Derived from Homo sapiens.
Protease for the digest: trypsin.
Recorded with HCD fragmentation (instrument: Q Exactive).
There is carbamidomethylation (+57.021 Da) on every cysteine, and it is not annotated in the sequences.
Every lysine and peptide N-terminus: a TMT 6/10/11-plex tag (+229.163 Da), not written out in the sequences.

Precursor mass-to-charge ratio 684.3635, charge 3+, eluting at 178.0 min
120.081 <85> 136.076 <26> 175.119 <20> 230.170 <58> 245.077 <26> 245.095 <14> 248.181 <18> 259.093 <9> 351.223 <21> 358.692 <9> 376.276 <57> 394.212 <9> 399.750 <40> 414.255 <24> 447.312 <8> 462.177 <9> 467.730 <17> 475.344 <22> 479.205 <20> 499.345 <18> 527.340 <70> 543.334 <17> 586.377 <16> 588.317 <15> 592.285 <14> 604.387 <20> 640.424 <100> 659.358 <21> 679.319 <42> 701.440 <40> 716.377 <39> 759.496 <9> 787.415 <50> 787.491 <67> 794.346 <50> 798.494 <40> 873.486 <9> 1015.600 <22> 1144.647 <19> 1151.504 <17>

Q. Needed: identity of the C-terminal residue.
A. Arginine, i.e. R.

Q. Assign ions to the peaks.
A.
- 175.119: y1 +R
- 479.205: y4 +CGS
- 592.285: y5 +L
- 679.319: y6 +S
- 794.346: y7 +D
- 1151.504: y10 +DEI
- 414.255: b2 +PS
- 527.340: b3 +I
- 640.424: b4 +I
- 787.491: b5 +F
- 1015.600: b7 +ID
- 1144.647: b8 +E
- 462.177: y4-NH3
- 499.345: a3
- 759.496: a5
- 245.077: DE internal
- 120.081: immonium F
- 230.170: cleaved tag

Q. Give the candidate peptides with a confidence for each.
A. PSIIFIDEIDSLCGSR, probability 99%

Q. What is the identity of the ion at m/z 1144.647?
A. The ion b8 accounts for m/z 1144.647: the first 8 residues (PSIIFIDE), charge 1+.

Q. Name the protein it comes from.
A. Vacuolar protein sorting-associated protein 4B (VPS4B, O75351), residues 228 to 243.

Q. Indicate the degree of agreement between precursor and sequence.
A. The m/z calculates to 684.3609, so the error is +3.8 ppm.